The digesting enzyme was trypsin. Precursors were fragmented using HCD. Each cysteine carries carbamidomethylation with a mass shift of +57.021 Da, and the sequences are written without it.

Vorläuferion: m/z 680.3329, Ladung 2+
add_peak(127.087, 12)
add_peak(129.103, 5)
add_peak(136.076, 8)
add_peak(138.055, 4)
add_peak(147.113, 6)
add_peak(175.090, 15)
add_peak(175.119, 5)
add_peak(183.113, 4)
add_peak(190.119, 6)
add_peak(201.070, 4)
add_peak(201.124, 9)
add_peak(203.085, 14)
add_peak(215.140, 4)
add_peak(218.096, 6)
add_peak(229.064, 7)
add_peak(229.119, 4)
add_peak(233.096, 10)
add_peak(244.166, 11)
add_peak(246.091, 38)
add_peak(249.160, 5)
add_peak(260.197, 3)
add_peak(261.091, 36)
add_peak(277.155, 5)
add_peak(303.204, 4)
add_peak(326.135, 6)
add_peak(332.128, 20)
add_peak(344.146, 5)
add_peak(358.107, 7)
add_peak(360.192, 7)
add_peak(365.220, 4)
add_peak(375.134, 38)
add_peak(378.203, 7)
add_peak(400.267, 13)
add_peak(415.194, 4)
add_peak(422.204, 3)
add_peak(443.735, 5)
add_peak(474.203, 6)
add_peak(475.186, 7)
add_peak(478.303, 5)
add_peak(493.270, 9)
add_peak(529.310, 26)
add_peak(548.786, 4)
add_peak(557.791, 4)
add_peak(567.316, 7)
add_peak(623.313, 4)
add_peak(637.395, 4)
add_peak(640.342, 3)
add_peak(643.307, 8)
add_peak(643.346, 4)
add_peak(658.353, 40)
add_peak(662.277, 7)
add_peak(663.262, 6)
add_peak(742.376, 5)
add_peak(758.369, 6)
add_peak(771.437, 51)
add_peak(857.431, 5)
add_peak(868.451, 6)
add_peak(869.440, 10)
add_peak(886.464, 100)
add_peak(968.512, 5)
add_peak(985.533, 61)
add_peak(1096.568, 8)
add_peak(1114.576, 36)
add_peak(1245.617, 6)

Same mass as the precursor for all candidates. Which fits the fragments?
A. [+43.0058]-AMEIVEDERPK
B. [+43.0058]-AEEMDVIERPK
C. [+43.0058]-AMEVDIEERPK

[+43.0058]-AMEVDIEERPK, listed as C.

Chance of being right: 0.99
Fragment matches:
ion	m/z
y7	886.464
y8	985.533
y6	771.437
y5	658.353
b3	375.134
b2	246.091
y9	1114.576
int(ME)	261.091
y4	529.310
y3	400.267
y2	244.166
int(ME-CO)	233.096
y7-NH3	869.440
int(EV-CO)	201.124
y8^2	493.270
y9-H2O	1096.568
int(MEVD)	475.186
y10	1245.617
y1	147.113
int(EVD-H2O)	326.135
y7-H2O	868.451
b4	474.203
a2	218.096
int(EVD)	344.146
y1-H2O	129.103
y8-NH3	968.512
y7^2	443.735
y9-H2O^2	548.786
y9^2	557.791
y10^2	623.313
int(EER)	415.194
int(EV)	229.119
y5-H2O	640.342